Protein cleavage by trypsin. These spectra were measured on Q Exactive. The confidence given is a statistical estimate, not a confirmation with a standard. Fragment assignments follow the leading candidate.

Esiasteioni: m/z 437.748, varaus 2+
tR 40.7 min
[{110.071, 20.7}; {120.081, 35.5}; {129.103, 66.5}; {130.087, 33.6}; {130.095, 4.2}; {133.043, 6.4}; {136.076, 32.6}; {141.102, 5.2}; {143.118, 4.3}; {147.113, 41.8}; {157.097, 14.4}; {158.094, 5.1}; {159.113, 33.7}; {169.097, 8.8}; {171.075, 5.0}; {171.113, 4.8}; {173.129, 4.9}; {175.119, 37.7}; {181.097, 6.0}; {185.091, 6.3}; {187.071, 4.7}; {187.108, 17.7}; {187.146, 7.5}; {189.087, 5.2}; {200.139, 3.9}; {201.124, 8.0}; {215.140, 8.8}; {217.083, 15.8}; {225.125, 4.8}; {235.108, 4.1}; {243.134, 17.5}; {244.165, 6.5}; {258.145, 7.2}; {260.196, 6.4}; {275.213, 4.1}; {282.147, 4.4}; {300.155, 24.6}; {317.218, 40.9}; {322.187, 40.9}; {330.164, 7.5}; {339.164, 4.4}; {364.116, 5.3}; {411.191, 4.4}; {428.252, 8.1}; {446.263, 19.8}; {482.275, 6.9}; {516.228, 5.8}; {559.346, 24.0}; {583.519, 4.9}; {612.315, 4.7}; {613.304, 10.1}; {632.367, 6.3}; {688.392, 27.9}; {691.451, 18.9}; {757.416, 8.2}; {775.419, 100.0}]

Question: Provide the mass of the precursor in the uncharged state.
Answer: That works out to 873.481 Da: (m/z − 1.00728) × 2.

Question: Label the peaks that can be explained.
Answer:
  147.113 y1
  260.196 y2
  317.218 y3
  446.263 y4
  559.346 y5
  688.392 y6
  775.419 y7
  187.108 b2
  129.103 y1-H2O
  130.087 y1-NH3
  428.252 y4-H2O
  757.416 y7-H2O
  169.097 b2-H2O
  159.113 a2
  143.118 int GI-CO
  171.113 int GI
  187.071 int EG
  189.087 int SE-CO
  215.140 int EL-CO
  217.083 int SE
  225.125 int EL-H2O
  243.134 int EL
  282.147 int LEG-H2O
  300.155 int LEG
  330.164 int SEL

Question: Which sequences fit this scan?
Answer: VSELEGIK
ID confidence: 99%
Other candidates: none close

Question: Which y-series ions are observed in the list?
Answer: y1, y2, y3, y4, y5, y6 and y7.

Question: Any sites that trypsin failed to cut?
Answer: No, none.

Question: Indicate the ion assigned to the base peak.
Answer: m/z 775.419 is y7: the last 7 residues (SELEGIK), charge 1+.

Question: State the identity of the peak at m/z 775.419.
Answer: The ion y7 gives the peak at m/z 775.419; it corresponds to the last 7 residues (SELEGIK), charge 1+.